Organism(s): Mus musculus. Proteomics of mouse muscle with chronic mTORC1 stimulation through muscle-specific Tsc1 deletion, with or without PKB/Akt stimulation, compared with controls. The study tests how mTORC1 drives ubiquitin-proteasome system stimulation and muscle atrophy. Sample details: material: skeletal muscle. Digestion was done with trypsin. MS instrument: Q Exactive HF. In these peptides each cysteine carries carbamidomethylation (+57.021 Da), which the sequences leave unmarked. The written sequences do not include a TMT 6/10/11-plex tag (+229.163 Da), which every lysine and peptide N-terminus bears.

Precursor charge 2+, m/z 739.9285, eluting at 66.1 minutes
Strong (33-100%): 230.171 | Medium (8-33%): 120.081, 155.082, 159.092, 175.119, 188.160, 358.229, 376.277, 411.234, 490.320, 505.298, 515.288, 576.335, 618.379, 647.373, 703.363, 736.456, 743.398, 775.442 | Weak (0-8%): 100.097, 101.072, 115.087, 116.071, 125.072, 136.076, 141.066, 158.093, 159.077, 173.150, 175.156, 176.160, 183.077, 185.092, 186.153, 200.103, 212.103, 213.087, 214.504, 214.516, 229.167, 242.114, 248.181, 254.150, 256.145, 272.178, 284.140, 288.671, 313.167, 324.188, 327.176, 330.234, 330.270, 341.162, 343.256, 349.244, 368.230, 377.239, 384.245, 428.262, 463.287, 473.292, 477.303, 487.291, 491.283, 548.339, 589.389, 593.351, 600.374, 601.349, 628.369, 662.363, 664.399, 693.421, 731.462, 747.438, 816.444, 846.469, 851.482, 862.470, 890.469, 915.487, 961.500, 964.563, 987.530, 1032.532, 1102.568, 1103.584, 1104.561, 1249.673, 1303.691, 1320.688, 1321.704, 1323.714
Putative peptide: PGMLDFVNK, very strong
PTMs: only the fixed ones
Formula: C62[13C]8H113N13[15N]2O17S
Calculated mass: 1477.8369 Da
Error: +3.8 ppm
Backbone bonds with an ion: 7 of 8
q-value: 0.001
Protein: Enoyl-CoA delta isomerase 2 (Eci2, Q9WUR2)
Species: Mus musculus
Precursor neutral mass: 1477.842 Da
Stretches of unproven order: P1-G2
Explained peaks:
120.081,immonium F
230.171,whole tag
376.277,y1
384.245,b2
473.292,y2-NH3
487.291,a3
490.320,y2
515.288,b3
589.389,y3
600.374,a4
628.369,b4
736.456,y4
743.398,b5
851.482,y5
862.470,a6
890.469,b6
964.563,y6
1103.584,b8